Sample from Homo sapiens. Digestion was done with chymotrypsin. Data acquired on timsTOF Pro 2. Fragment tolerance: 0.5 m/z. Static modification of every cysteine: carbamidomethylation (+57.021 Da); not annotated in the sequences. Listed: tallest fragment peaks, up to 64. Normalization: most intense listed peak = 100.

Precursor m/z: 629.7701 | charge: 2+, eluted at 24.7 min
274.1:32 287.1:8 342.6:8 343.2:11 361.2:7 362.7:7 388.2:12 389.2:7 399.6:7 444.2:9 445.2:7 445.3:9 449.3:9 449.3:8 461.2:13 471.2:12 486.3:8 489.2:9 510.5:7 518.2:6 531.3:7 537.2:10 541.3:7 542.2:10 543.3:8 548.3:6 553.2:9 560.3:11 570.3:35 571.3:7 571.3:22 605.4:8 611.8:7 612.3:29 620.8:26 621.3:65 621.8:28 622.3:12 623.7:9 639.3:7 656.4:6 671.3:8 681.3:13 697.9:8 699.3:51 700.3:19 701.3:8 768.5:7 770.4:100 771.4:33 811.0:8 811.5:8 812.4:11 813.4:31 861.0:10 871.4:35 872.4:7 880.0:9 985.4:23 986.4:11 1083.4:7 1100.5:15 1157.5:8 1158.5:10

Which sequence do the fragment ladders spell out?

Precursor: m/z 629.7701; charge: 2+; neutral mass: 1257.526 Da.

Stepping through the y ions from the C-terminus, beginning from water plus a proton (19.018):
y 570.3: +551.3 = an unread stretch
y 699.3: +129.0 = E
y 770.4: +71.1 = A
y 871.4: +101.0 = T
y 985.4: +114.0 = N
y 1100.5: +115.1 = D
y 1157.5: +57.0 = G
How far from the last y ion to MH+? 101.0 = T

b series read N-terminus first; origin at a proton (1.007):
b 274.1: +273.1 = a gap (could be C(+57.02) + L/I, or S + W, in either order)
b 388.2: +114.1 = N
b 489.2: +101.0 = T
b 560.3: +71.1 = A

From these steps alone: TGDNTAE[551.3 Da].

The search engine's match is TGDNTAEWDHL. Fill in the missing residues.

551.3: WDHL, 551.249 by calculation
Peptide mass: 1257.526 Da (calculated).

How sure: 0.99
Peak labels:
570.3: y4
699.3: y5
770.4: y6
871.4: y7
985.4: y8
1100.5: y9
1157.5: y10
274.1: b3
388.2: b4
489.2: b5
560.3: b6
553.2: y4-17
681.3: y5-18
1083.4: y9-17
471.2: b5-18
542.2: b6-18
671.3: b7-18
461.2: a5
620.8: precursor-18^2+
571.3: y4 M+1
700.3: y5 M+1
771.4: y6 M+1
872.4: y7 M+1
986.4: y8 M+1